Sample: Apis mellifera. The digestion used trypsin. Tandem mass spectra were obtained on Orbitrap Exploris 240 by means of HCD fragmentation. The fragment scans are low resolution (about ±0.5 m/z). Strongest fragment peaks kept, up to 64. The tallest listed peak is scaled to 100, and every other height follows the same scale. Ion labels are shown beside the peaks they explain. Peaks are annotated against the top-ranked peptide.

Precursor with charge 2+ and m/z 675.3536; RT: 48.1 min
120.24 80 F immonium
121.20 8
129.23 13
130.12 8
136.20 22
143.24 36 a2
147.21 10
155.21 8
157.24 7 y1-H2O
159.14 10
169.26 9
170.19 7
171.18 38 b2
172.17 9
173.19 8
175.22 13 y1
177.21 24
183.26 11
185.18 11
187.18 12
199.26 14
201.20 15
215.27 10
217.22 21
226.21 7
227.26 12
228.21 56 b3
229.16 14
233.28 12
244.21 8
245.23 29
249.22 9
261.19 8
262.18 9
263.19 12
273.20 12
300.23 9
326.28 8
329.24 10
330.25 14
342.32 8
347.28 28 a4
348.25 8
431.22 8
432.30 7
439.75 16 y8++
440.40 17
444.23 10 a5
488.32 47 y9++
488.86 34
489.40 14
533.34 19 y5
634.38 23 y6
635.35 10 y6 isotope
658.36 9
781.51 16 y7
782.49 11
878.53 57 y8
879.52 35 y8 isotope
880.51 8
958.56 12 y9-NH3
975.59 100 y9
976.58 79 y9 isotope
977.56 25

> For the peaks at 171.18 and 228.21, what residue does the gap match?
Delta = 57.03; match: glycine (G) (residue mass 57.02).

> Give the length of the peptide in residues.
Length: 13 residues.

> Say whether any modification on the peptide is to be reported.
Negative.

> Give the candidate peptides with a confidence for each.
- GLGFPPFTGGPFR: very high

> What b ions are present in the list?
b2 and b3.

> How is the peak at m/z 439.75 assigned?
The peak at m/z 439.75 is y8++: the last 8 residues (PFTGGPFR), charge 2+.